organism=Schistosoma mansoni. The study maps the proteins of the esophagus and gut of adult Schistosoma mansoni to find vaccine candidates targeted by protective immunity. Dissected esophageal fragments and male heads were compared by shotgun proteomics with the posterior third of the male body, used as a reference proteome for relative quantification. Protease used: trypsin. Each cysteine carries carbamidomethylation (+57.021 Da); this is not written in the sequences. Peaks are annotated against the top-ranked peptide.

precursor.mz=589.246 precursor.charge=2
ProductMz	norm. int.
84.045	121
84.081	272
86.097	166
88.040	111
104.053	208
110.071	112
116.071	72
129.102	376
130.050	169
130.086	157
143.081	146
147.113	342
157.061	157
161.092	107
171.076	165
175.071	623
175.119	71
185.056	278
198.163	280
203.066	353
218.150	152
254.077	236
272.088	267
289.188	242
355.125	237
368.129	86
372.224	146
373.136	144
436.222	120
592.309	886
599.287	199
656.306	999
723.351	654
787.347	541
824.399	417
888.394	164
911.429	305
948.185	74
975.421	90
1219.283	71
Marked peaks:
147.113 y1
218.150 y2
289.188 y3
436.222 y4
599.287 y5
656.306 y6
787.347 y7
888.394 y8
975.421 y9
203.066 b2
129.102 y1-H2O
130.086 y1-NH3
372.224 y4-CH4SO
592.309 y6-CH4SO
723.351 y7-CH4SO
824.399 y8-CH4SO
911.429 y9-CH4SO
185.056 b2-H2O
272.088 b3-H2O
373.136 b4-H2O
88.040 a1
175.071 a2
143.081 internal AA
368.129 internal GYM(+15.99)
84.081 imm K-NH3
104.053 imm M
Assignment: DSSTMGYM(+15.99)AAK
How sure: secure
Lower-ranked matches: nothing close
Mods: oxidation on M8
Formula: C47H76N12O19S2
Matched intensity: 80%
Backbone bonds with an ion: 9 of 10
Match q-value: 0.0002
Precursor neutral mass: 1176.477 Da